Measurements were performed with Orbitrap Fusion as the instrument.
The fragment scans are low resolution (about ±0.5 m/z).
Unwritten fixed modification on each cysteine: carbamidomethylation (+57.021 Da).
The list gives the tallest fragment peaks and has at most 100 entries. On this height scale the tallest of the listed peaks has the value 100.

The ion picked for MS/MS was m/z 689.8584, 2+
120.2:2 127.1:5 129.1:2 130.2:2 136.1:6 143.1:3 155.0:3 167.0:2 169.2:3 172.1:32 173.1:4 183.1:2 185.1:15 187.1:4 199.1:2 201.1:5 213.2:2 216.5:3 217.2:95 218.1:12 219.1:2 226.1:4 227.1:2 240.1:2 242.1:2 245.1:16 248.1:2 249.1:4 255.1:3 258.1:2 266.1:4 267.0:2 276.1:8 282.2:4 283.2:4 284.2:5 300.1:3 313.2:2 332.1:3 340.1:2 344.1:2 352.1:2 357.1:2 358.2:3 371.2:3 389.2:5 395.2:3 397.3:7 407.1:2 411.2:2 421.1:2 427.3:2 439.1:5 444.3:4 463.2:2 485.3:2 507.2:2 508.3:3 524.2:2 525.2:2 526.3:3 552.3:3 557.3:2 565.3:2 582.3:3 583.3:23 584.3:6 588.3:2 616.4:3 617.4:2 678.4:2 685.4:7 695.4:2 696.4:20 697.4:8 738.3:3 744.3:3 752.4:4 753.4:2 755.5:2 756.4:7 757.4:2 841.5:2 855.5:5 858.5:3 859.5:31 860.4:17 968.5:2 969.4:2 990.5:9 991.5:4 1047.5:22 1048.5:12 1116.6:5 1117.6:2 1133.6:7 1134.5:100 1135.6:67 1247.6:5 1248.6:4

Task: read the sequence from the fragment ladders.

The precursor at m/z 689.8584, charge 2+, has a neutral mass of 1377.702 Da.

y ions read from the C-terminal end; the starting point is water plus a proton (19.018):
y ion 185.1: +166.1 = a stretch that the mass alone does not identify
y ion 284.2: +99.1 = V
y ion 397.3: +113.1 = L/I
y ion 526.3: +129.0 = E
y ion 583.3: +57.0 = G
y ion 696.4: +113.1 = L/I
y ion 859.5: +163.1 = Y
y ion 990.5: +131.0 = M
y ion 1047.5: +57.0 = G
y ion 1134.5: +87.0 = S
y ion 1247.6: +113.1 = L/I
What is left from the last y ion to MH+: 131.1 = M

Start at 1.007 (a proton) and follow the b series from the N-terminus:
b2 245.1: +244.1 = a gap, perhaps D + E, or F + P, or L/I + M, or M(+15.99) + P
b3 332.1: +87.0 = S
b4 389.2: +57.1 = G

Partial sequence: MLSGMYLGELV(166.1 Da). Mass does not tell L from I, so L stands for either.

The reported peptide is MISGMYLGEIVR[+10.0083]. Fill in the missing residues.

R[+10.0083] accounts for the 166.1 gap (calc. 166.109).
Calculated mass 1377.702 Da; observed 1377.702 Da.

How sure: almost certain, 99%
Fragment assignments: 136.1 imm. Y; 185.1 y1; 217.2 a2; 245.1 b2; 284.2 y2; 332.1 b3; 371.2 b4-H2O; 389.2 b4; 397.3 y3; 508.3 y4-H2O; 526.3 y4; 583.3 y5; 584.3 y5 iso1; 678.4 y6-H2O; 696.4 y6; 697.4 y6 iso1; 841.5 y7-H2O; 859.5 y7; 860.4 y7 iso1; 990.5 y8; 991.5 y8 iso1; 1047.5 y9; 1048.5 y9 iso1; 1116.6 y10-H2O; 1134.5 y10; 1135.6 y10 iso1; 1247.6 y11; 1248.6 y11 iso1